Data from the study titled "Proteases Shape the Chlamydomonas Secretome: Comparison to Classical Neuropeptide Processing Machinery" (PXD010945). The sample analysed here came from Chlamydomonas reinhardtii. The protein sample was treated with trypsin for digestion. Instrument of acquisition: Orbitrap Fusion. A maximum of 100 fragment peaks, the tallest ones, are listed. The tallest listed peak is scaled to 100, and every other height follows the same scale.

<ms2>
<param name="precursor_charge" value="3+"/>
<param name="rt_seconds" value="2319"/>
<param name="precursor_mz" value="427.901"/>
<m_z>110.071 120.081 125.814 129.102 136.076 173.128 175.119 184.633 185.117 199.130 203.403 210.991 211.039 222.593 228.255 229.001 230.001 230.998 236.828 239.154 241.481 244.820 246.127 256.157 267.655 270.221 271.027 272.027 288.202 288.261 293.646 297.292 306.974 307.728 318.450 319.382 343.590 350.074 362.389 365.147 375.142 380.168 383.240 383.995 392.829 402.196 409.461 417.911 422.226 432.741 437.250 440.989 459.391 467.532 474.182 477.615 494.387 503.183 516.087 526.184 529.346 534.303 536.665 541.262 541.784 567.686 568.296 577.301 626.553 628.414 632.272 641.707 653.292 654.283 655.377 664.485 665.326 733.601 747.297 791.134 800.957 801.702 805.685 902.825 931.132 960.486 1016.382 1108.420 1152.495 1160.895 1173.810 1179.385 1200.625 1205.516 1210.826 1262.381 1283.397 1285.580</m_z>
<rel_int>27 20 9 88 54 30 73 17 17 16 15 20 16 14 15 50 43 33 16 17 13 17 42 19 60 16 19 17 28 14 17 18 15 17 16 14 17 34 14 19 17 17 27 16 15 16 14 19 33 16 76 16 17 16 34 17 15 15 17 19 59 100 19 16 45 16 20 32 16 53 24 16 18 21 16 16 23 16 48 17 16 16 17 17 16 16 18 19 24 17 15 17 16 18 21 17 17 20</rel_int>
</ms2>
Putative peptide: KASDDHVQLLR
Match confidence: almost certain, 99%
Monoisotopic mass: 1280.6837 Da; Explained intensity: 19%; Measured neutral mass: 1280.681 Da; Residues the ladder does not order: S3-D4, Q8-L9
Identified fragments: 175.119 = y1 | 288.202 = y2 | 529.346 = y4 | 628.414 = y5 | 383.240 = y6++ | 541.784 = y9++ | 577.301 = y10++ | 402.196 = b4 | 654.283 = b6 | 568.296 = y10-H2O++ | 422.226 = precursor-NH3+++ | 110.071 = immonium H